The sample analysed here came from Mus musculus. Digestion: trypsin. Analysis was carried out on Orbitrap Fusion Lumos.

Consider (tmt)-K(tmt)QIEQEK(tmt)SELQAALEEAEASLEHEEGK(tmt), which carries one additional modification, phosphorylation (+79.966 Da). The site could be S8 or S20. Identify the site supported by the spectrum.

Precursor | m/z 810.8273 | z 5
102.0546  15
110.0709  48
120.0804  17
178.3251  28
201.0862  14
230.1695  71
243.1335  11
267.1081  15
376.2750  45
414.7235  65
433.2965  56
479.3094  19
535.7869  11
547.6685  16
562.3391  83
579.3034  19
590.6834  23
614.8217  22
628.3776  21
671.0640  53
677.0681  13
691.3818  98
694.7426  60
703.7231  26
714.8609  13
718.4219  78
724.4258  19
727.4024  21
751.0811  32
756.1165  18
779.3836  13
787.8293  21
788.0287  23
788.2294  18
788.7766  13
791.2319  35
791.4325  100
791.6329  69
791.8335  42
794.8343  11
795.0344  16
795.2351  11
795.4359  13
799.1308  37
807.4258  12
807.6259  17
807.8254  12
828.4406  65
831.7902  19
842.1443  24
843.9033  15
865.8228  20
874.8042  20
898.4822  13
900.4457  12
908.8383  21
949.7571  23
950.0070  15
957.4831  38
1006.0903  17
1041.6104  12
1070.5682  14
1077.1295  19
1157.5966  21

It sits on S8: (tmt)-K(tmt)QIEQEK(tmt)S(ph)ELQAALEEAEASLEHEEGK(tmt). Judged by y9^2 at 614.8217, b11^3 at 703.7231 and b13^3 at 751.0811, the fit is to S8 and not to S20.

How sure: high
Annotated peaks: y1 (376.2750), y2 (433.2965), y3 (562.3391), y4 (691.3818), y5 (828.4406), y5^2 (414.7235), y6 (957.4831), y7 (1070.5682), y7^2 (535.7869), y8 (1157.5966), y8^2 (579.3034), y9^2 (614.8217), y11^2 (714.8609), y12^2 (779.3836), y13^2 (843.9033), y14^2 (900.4457), b4^2 (479.3094), b11^3 (703.7231), b12^3 (727.4024), b13^3 (751.0811), b14^3 (788.7766), b15^3 (831.7902), b16^3 (874.8042), b17^3 (898.4822), b11-98^2 (1006.0903), b12-98^2 (1041.6104), b13-98^2 (1077.1295), precursor-98^5 (791.2319), precursor-17^5 (807.4258), int EA (201.0862), int IE (243.1335), int EH (267.1081), E immonium (102.0546), H immonium (110.0709), cleaved tag (230.1695), precursor-98^5 13C (791.4325), precursor-98^5 13C2 (791.6329), precursor-98^5 13C3 (791.8335), precursor-17^5 13C (807.6259), precursor-17^5 13C2 (807.8254)